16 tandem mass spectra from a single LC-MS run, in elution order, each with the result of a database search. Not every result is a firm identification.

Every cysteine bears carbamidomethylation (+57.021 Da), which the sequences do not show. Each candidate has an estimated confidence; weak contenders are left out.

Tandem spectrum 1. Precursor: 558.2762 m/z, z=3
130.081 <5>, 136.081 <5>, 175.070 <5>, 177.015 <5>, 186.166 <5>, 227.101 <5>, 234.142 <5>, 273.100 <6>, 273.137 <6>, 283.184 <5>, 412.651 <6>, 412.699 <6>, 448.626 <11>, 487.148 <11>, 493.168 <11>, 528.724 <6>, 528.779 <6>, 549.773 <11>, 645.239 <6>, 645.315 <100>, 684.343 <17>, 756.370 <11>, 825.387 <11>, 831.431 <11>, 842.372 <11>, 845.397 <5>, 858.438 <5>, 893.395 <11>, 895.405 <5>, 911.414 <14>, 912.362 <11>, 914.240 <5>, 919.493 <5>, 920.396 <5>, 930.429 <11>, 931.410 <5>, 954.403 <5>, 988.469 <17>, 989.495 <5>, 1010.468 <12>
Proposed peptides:
  SSHSALTASSVPESNAK - probable, 90%
Chemical formula: C68H113N21O28 | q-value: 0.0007
Assigned peaks:
645.315,y6
684.343,b7
911.414,b10-H2O
831.431,y8
412.699,b9-H2O 2+
175.070,b2
989.495,y10

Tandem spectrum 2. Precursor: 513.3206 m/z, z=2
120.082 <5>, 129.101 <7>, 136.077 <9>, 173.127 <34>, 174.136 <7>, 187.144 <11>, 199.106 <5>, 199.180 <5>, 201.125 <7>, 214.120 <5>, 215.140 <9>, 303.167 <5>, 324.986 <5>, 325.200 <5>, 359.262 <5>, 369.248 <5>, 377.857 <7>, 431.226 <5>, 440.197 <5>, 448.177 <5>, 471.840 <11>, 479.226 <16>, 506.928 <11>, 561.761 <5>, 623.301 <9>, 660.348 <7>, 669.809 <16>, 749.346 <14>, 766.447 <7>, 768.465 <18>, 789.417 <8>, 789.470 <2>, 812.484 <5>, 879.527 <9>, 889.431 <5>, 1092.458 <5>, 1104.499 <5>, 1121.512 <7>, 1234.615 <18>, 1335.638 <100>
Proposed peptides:
  VNLKPDVLK - probable, 90%
Chemical formula: C47H84N12O13 | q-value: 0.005
Assigned peaks:
879.527,b8
766.447,b7
129.101,y1-H2O
214.120,b2
359.262,y3

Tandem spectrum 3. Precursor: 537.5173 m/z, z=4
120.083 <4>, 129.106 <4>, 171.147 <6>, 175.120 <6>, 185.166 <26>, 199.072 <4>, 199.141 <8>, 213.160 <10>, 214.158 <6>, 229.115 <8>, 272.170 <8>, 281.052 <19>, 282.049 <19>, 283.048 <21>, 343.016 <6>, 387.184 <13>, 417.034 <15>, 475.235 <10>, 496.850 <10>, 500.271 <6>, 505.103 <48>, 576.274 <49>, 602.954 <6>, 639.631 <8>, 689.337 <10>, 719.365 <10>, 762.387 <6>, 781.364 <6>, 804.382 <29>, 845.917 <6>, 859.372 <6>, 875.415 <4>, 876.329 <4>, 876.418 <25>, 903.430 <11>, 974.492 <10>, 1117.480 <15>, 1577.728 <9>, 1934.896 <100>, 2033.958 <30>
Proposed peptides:
  IVEDIESREEEVSAKEER - probable, 90%
Chemical formula: C88H147N25O37 | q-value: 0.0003
Assigned peaks:
1934.896,y16
2033.958,y17
185.166,a2
903.430,y15 2+
719.365,y6
213.160,b2
1577.728,y13
175.120,y1
845.917,y14 2+
Probable co-eluting peptide: TGLDITNDAR (2+, m/z 538.27): b5 500.271, y5 576.274, y7 804.382, y9 974.492

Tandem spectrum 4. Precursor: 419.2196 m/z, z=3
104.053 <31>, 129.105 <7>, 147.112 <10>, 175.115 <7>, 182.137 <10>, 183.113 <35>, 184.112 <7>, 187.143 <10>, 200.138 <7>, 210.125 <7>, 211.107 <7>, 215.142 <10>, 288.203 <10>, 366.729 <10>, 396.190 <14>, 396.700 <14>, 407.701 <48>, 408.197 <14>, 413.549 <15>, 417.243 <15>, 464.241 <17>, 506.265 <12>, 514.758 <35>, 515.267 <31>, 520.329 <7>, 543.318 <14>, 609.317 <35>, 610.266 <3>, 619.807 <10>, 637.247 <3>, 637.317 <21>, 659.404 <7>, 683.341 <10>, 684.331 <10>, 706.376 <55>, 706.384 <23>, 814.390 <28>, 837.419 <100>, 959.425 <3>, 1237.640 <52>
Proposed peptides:
  QVTLMEHEIR - secure, 99%
Chemical formula: C53H90N16O17S | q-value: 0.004
Assigned peaks:
407.701,y6 2+
514.758,y8 2+
104.053,imm M
814.390,y6
464.241,y7 2+
413.549,precursor-NH3 3+
417.243,y3
288.203,y2
683.341,y5
684.331,b6-H2O
200.138,a2
210.125,b2-H2O
211.107,b2-NH3

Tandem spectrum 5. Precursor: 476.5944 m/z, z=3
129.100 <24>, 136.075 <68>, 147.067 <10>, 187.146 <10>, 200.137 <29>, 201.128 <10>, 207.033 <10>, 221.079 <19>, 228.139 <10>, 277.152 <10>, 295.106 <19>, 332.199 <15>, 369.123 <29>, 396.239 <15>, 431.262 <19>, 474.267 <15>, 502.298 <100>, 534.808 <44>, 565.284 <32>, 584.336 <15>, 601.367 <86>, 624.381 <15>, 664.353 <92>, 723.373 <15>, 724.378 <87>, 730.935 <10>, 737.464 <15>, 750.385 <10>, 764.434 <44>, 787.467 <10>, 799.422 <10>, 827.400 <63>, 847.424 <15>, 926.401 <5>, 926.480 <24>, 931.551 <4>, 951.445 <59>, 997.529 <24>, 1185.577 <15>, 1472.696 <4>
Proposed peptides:
  KLYCVYVAVGQK - secure, 99%
Chemical formula: C66H106N16O17S | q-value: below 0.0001
Assigned peaks:
502.298,y5
664.353,b5
601.367,y6
136.075,imm Y
827.400,b6
764.434,y7
565.284,b4
926.480,b7
997.529,b8
431.262,y4
332.199,y3
584.336,y6-NH3
799.422,a6

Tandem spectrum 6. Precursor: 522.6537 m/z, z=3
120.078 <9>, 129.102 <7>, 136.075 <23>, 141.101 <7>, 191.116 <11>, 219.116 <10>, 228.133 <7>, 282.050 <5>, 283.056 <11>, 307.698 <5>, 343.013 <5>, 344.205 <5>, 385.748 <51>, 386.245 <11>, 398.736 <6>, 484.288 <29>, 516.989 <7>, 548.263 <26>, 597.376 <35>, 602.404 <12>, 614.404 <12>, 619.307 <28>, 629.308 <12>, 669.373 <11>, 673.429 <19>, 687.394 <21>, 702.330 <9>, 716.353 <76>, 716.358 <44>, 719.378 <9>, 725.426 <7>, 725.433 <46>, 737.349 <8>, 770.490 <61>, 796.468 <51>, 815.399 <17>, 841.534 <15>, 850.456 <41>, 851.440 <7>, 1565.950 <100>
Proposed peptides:
  RVIDLQAPASIVKR - probable, 90%
Chemical formula: C69H124N22O19 | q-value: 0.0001
Assigned peaks:
1565.950,precursor
770.490,y7
385.748,y7 2+
796.468,b7
725.433,b6
597.376,b5
484.288,b4
673.429,y6
841.534,y8
602.404,y5
120.078,b2-NH3 2+
516.989,precursor-NH3 3+
398.736,b7 2+

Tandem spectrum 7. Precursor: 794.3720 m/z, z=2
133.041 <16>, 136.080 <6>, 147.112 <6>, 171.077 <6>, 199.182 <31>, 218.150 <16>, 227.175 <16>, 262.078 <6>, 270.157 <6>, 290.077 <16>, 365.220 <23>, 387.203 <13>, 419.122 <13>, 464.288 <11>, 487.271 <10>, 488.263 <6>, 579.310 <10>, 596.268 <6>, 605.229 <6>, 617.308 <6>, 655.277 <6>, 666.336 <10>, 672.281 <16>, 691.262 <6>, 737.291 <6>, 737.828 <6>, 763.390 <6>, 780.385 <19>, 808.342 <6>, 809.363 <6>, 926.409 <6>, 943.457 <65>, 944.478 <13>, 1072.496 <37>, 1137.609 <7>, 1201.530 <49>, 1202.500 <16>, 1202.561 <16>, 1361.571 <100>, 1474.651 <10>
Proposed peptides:
  LLCEEYNSDVFAK - secure, 99%
Chemical formula: C70H106N16O24S | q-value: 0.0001
Assigned peaks:
1361.571,y11
943.457,y8
1201.530,y10
1072.496,y9
199.182,a2
365.220,y3
780.385,y7
218.150,y2
133.041,imm C(cam)
227.175,b2
672.281,y11-H2O 2+
419.122,int CEE
387.203,b3
464.288,y4
579.310,y5
666.336,y6
1474.651,y12
926.409,y8-NH3
147.112,y1
737.828,y12 2+
808.342,b6

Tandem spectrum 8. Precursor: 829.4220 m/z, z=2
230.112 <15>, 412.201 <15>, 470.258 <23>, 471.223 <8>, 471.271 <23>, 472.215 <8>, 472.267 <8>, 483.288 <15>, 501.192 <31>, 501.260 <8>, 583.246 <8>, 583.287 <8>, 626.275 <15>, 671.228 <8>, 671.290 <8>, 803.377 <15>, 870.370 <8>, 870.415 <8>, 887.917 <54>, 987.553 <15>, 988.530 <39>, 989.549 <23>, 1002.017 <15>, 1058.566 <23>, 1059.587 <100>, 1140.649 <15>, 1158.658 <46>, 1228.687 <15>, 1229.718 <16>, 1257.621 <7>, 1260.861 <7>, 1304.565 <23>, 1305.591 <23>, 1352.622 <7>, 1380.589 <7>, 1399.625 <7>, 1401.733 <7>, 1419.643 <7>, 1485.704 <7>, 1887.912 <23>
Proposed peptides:
  ADENAVATENAVAAIAK - probable, 90%
Chemical formula: C69H116N20O27 | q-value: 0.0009
Assigned peaks:
501.192,b5
1058.566,y11
987.553,y10
1228.687,y13
583.246,b6-NH3
671.290,b7

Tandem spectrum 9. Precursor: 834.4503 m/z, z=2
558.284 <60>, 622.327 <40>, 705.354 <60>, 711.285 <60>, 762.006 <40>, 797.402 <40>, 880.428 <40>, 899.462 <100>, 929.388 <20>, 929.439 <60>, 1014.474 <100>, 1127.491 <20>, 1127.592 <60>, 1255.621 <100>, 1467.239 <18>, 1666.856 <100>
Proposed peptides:
  VSLIQIDGVANPQDAK - probable, 90%
Chemical formula: C72H122N20O25 | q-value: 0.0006
Assigned peaks:
899.462,y9
1014.474,y10
1255.621,y12
558.284,y5

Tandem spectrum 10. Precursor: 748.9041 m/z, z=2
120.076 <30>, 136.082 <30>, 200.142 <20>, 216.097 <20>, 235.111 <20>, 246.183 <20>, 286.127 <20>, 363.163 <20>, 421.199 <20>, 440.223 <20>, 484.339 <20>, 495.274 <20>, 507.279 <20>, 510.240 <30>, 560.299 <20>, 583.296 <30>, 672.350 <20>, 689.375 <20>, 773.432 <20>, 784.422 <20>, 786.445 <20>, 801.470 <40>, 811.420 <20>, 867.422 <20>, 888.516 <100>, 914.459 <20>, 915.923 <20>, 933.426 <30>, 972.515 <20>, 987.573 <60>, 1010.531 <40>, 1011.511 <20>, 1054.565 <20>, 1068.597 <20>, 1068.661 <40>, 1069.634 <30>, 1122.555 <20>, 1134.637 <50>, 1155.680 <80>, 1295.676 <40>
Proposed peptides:
  SAGFFVSPTLIETK - probable, 90%
Chemical formula: C70H109N15O21 | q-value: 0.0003
Assigned peaks:
888.516,y8
987.573,y9
1134.637,y10
801.470,y7
510.240,b5
216.097,b3
363.163,b4

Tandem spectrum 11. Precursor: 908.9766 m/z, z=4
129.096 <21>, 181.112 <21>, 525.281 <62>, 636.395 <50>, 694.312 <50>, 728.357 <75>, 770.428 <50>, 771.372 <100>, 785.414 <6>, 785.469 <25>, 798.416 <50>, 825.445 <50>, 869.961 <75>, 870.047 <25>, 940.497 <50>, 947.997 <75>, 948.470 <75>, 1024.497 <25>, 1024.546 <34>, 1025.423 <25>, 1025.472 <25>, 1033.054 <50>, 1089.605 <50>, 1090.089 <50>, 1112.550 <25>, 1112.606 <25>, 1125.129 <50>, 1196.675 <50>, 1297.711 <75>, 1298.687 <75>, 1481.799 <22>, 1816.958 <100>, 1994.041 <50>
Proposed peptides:
  IRGFCHLSVGQEAIAVGIENAITKQDSVITSYR - probable, 90%
Chemical formula: C158H258N46O50S | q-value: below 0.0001
Assigned peaks:
771.372,b6
1816.958,precursor 2+
728.357,b13 2+
869.961,b16 2+
947.997,y17 2+
798.416,y14 2+
825.445,y7
1033.054,y19 2+
1089.605,y20 2+
1125.129,y21 2+
1994.041,y18
1024.546,y19-NH3 2+
1481.799,y13

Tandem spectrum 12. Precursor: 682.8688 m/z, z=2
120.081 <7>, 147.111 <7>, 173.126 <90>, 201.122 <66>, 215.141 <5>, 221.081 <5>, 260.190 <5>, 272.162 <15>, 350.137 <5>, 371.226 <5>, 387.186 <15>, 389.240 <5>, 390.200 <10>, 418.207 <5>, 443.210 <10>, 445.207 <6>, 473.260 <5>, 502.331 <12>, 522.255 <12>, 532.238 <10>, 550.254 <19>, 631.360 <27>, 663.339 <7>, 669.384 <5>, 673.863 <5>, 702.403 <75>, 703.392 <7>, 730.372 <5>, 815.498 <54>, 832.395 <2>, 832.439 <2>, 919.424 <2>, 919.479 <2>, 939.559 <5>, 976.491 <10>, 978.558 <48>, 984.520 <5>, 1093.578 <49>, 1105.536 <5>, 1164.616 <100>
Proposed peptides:
  SLADYIAELELK - secure, 99%
Chemical formula: C62H101N13O21 | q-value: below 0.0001
Assigned peaks:
1164.616,y10
173.126,a2
702.403,y6
201.122,b2
815.498,y7
1093.578,y9
978.558,y8
631.360,y5
550.254,b5
272.162,b3
387.186,b4
502.331,y4
522.255,a5
532.238,b5-H2O
976.491,b9
147.111,y1
663.339,b6
350.137,int ADY
371.226,y3-H2O
389.240,y3
673.863,precursor-H2O 2+
1105.536,b10

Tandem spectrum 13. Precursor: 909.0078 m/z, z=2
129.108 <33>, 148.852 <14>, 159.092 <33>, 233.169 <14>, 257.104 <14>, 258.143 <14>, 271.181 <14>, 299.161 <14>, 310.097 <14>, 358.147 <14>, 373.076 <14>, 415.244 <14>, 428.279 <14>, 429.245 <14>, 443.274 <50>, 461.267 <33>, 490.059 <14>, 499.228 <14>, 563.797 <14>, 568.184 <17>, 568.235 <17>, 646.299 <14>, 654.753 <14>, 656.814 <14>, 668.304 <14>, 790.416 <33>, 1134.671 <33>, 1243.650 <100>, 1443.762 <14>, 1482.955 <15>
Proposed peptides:
  FLLSLPDINDTITNLK - uncertain, 60%
Assigned peaks:
1243.650,y11
443.274,b4-H2O
461.267,b4
233.169,a2
1443.762,b13

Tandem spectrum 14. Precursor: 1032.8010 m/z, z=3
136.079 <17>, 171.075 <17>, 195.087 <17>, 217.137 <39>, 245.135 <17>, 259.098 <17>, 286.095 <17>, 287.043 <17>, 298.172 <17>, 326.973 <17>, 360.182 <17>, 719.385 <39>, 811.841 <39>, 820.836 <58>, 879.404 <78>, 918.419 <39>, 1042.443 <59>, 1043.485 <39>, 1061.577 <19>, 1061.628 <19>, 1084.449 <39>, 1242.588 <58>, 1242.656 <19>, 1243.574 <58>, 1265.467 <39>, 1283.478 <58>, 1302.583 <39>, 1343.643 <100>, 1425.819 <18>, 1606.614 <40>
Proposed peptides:
  LMITDSQEDDNYNTLTSIYCALCDLK - uncertain, 60%
Assigned peaks:
1343.643,y11
879.404,y7
1242.588,y10
217.137,a2
719.385,y6
918.419,b8
245.135,b2

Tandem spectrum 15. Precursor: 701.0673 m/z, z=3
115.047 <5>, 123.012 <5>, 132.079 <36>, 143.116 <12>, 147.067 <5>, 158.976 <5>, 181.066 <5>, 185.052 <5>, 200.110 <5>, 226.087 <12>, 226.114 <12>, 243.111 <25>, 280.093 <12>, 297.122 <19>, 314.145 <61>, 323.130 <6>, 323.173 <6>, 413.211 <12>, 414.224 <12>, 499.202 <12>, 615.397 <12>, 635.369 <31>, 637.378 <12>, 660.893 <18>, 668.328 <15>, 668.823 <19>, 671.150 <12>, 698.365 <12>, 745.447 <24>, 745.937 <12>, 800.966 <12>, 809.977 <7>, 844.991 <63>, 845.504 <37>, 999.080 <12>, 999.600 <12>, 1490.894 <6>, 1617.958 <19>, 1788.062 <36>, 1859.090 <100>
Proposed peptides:
  NQAVAQGILTQVISSIFRR - probable, 90%
Chemical formula: C92H157N29O27 | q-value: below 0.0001
Assigned peaks:
1859.090,y17
844.991,y15 2+
314.145,b3
1788.062,y16
243.111,b2
745.447,y13 2+
1617.958,y14
297.122,b3-NH3
413.211,b4
800.966,y14-NH3 2+

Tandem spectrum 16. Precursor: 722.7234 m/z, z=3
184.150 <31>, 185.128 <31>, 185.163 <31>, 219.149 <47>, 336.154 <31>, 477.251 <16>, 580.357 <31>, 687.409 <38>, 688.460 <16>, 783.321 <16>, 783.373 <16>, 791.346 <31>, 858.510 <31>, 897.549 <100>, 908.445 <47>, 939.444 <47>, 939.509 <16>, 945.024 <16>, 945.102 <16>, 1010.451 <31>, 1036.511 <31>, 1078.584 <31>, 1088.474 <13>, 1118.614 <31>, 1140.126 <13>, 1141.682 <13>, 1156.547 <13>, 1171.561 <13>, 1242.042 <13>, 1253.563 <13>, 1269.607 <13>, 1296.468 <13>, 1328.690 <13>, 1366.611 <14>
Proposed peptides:
  VFEAFAESFGALPLATLINR - uncertain, 60%
Assigned peaks:
897.549,y8
219.149,a2
687.409,y6
1010.451,b9-H2O
1156.547,b11
1269.607,b12

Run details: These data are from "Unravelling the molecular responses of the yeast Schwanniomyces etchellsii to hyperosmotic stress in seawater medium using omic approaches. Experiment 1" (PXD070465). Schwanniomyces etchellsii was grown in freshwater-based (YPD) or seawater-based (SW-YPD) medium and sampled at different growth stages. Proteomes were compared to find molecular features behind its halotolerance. Recorded for this sample: organism: Schwanniomyces etchellsii; strain: CECT 11406; material: yeast cells. Digest: trypsin. Data acquired on TripleTOF 6600+.